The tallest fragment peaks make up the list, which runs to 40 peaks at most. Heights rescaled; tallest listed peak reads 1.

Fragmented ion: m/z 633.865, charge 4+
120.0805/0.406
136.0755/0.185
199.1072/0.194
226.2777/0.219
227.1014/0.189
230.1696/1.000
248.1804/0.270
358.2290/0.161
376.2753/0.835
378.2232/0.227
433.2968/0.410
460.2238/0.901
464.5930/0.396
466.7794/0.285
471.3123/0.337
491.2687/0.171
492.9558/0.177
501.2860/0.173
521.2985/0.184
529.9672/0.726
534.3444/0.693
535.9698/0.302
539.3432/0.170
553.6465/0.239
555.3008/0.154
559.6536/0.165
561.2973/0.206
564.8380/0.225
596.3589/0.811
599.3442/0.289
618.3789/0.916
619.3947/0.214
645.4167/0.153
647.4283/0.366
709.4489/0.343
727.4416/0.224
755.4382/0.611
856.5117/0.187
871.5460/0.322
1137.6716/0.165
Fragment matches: 376.2753: y1, 539.3432: y2, 596.3589: y3, 709.4489: y4, 856.5117: y5, 460.2238: b2, 501.2860: b5^2, 599.3442: b7^2, 464.5930: b8^3, 535.9698: b10^3, 559.6536: b11^3, 120.0805: F immonium, 136.0755: Y immonium, 230.1696: intact tag
Hits:
#1 (+229.16)-DDPSK(+229.16)PVH(+57.02)LTAFLGYK(+229.16), 85%
Modifications: a TMT 6/10/11-plex tag on the N-terminus, a TMT 6/10/11-plex tag on K5, carbamidomethylation on H8 and a TMT 6/10/11-plex tag on K16 | Molecular formula: C109[13C]12H189N24[15N]3O31 | Share of listed intensity explained: 43% | Bonds covered: 10 of 15 | Protein match: Large ribosomal subunit protein uL3 (RPL3, P39023) | Protein positions: 35-50 | Precursor neutral mass: 2531.431 Da | Order not fixed by the main ion series: D1-D2, P3-K5, P6-V7, L9-T10

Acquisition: The analysed material came from Homo sapiens. Experimental condition: strain: SaOS-2; material: osteosarcoma cells; tmt mix: MST4 overexpression and empty vector control, three replicates each. Proteolytic enzyme: trypsin. Instrument: Orbitrap Fusion (fragmentation by HCD).